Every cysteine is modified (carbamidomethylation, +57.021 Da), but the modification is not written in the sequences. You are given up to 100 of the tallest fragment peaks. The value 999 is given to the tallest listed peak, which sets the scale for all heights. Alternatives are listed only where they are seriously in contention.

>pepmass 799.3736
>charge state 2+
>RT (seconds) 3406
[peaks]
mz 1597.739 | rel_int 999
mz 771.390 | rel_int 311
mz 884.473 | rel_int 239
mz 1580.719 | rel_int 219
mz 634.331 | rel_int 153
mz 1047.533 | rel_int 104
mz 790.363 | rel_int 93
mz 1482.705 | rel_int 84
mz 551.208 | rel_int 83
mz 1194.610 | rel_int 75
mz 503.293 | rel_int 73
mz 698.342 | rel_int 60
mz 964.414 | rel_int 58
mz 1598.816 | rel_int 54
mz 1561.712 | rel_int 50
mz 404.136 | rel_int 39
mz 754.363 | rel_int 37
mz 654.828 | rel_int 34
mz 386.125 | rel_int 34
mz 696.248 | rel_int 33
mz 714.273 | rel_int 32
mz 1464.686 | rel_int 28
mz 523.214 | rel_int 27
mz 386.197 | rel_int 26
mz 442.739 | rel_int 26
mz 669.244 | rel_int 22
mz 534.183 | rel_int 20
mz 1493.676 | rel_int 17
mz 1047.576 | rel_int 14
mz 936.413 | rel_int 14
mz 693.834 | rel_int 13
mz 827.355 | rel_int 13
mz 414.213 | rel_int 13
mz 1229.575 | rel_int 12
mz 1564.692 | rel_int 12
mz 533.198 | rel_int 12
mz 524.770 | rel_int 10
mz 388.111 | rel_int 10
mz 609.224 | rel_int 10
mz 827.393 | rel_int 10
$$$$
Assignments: y4 = 503.293, y5 = 634.331, y6 = 771.390, y6 2+ = 386.197, y7 = 884.473, y7 2+ = 442.739, y8 = 1047.533, y9 = 1194.610, y10 2+ = 654.828, y11 2+ = 698.342, y12 = 1482.705, b4 = 404.136, b5 = 551.208, b6 = 714.273, b7 = 827.355, b8 = 964.414, y6-NH3 = 754.363, y12-H2O = 1464.686, b4-H2O = 386.125, b5-H2O = 533.198, b5-NH3 = 534.183, a5 = 523.214, a8 = 936.413, prec-H2O 2+ = 790.363, prec = 1597.739, int(YLH) = 414.213
Likeliest peptide: DSSNFYLHMSQLR (prob. 99%)
Explained intensity: 85%; Bond coverage: 9 of 12; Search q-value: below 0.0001; Measured neutral mass: 1596.733 Da; Residues the ladder does not order: S10-R13

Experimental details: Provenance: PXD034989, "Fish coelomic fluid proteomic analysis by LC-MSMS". The study characterises the proteome of rainbow trout coelomic fluid and looks for proteins that explain why salmonid eggs stay viable after ovulation. Coelomic fluid from three salmonid species was compared with ovarian fluid from non-salmonid fishes. Rainbow trout coelomic fluid was also fractionated by gel filtration and anion exchange, and the fractions that preserved egg viability were analysed. Proteins were digested with trypsin. Spectra were acquired on timsTOF Pro.